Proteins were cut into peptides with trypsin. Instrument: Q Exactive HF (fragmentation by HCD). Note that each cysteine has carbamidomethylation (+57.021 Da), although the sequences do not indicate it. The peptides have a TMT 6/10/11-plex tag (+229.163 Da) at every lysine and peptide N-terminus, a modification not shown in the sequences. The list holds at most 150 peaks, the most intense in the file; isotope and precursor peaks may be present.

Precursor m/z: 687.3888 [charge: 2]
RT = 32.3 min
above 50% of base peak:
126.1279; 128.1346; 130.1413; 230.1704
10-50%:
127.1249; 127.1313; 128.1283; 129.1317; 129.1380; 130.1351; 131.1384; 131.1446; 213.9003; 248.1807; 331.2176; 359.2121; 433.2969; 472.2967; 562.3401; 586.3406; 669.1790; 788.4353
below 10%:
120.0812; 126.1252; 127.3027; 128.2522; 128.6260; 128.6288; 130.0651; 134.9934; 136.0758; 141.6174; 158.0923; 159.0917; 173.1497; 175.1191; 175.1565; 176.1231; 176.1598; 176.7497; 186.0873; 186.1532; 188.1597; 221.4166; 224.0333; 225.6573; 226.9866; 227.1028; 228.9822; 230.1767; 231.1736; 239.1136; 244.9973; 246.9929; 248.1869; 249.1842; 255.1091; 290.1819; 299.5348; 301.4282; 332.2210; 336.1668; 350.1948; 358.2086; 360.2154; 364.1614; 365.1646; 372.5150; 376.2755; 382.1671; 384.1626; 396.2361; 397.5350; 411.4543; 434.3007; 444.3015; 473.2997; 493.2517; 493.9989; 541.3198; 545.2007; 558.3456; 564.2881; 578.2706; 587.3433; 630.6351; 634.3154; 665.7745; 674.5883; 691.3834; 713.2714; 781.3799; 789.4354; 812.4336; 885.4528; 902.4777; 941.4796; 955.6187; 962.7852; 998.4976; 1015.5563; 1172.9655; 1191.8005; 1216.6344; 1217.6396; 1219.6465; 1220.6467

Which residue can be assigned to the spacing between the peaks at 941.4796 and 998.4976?
gap=57.0180; residue=glycine (G); residue mass=57.0215

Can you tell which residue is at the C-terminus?
Lysine [K].

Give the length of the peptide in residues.
8 residues.

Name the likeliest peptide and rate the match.
ELNPEEGK
Probability: 0.99
Other possibilities: none

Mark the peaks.
126.1252 reporter ion | 126.1279 reporter ion | 127.1249 reporter ion | 127.1313 reporter ion | 128.1283 reporter ion | 128.1346 reporter ion | 129.1317 reporter ion | 129.1380 reporter ion | 130.1351 reporter ion | 130.1413 reporter ion | 131.1384 reporter ion | 131.1446 reporter ion | 230.1704 whole tag | 231.1736 whole tag 13C | 331.2176 a1 | 332.2210 a1 13C | 359.2121 b1 | 360.2154 b1 13C | 376.2755 y1 | 433.2969 y2 | 434.3007 y2 13C | 444.3015 a2 | 472.2967 b2 | 473.2997 b2 13C | 558.3456 a3 | 562.3401 y3 | 586.3406 b3 | 587.3433 b3 13C | 691.3834 y4 | 788.4353 y5 | 789.4354 y5 13C | 812.4336 b5 | 885.4528 y6-NH3 | 902.4777 y6 | 941.4796 b6 | 998.4976 b7 | 1015.5563 y7